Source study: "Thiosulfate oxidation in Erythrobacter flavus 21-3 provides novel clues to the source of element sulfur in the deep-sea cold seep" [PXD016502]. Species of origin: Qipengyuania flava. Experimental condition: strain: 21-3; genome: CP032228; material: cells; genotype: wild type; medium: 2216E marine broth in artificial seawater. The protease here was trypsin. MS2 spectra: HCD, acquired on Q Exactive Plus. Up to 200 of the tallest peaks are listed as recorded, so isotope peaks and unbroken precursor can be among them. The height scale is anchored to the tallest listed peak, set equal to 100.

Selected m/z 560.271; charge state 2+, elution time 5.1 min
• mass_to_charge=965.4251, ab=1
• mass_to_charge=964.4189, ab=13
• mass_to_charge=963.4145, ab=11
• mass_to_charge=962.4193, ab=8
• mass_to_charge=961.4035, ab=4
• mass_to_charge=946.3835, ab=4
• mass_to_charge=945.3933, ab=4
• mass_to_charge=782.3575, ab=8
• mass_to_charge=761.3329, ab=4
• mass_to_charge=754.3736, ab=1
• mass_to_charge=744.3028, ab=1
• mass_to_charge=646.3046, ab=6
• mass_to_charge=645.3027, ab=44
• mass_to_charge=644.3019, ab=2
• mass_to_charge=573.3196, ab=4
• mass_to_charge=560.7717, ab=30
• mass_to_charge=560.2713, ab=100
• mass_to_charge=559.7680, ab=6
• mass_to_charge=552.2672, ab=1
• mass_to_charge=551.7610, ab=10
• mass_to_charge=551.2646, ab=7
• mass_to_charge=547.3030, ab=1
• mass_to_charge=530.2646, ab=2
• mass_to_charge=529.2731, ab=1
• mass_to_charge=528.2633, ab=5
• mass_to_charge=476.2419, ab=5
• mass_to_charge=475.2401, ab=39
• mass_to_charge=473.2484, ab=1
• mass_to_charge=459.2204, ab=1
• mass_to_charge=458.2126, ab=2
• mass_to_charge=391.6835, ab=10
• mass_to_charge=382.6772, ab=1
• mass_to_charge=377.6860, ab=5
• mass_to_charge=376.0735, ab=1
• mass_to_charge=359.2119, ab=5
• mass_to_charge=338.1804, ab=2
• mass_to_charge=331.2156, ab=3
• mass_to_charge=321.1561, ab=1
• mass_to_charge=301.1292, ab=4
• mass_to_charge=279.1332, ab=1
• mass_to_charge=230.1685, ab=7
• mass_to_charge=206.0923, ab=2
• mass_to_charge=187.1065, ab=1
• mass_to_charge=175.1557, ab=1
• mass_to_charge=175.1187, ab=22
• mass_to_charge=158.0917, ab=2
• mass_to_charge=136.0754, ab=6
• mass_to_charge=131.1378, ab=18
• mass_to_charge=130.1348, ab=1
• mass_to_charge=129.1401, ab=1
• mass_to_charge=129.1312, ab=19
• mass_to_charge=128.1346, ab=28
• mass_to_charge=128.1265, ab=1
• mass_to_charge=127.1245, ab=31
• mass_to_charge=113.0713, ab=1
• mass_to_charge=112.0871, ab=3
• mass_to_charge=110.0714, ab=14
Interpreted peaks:
175.1187,y1
338.1804,y2
475.2401,y3
761.3329,y6
359.2119,b1
473.2484,b2
645.3027,b4
782.3575,b5
391.6835,b5²⁺
158.0917,y1-NH3
321.1561,y2-NH3
458.2126,y3-NH3
744.3028,y6-NH3
382.6772,b5-H2O²⁺
331.2156,a1
551.2646,p-H2O²⁺
551.7610,p-NH3²⁺
560.2713,p²⁺
301.1292,internal HY
110.0714,imm(H)
112.0871,imm(R-NH3)
136.0754,imm(Y)
230.1685,whole tag
127.1245,reporter
128.1265,reporter
128.1346,reporter
129.1312,reporter
129.1401,reporter
130.1348,reporter
131.1378,reporter
476.2419,y3 isotope
552.2672,p-NH3²⁺ isotope
560.7717,p²⁺ isotope
646.3046,b4 isotope
Suggested sequence: [TMT6plex]-ENGDHYR 99%
PTMs: a TMT 6/10/11-plex tag on the N-terminus; Matched intensity: 84%; Backbone bonds with an ion: 5 of 6; Residues whose order the peaks leave open: G3-D4